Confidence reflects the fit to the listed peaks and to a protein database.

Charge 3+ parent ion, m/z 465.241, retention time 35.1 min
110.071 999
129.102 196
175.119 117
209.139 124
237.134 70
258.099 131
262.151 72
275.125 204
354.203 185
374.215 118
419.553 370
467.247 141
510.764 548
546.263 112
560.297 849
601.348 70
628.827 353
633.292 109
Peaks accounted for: 175.119 = y1; 354.203 = y6++; 467.247 = y8++; 510.764 = y9++; 560.297 = y10++; 628.827 = y11++; 419.553 = y11+++; 275.125 = b2; 209.139 = internal HV-CO; 237.134 = internal HV; 110.071 = immonium H
Peptide call: HHVSPEGVYRGR
Probability: 99%
Molecular formula: C60H92N22O17
Monoisotopic mass: 1392.7011 Da
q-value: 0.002
Organism: Pseudomonas putida
Precursor neutral mass: 1392.701 Da
Stretches of unproven order: P5-E6, G7-G11

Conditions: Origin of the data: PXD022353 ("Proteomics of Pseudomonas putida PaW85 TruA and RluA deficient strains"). Species: Pseudomonas putida KT2440. Digest: trypsin. The measurements were made on LTQ Orbitrap XL.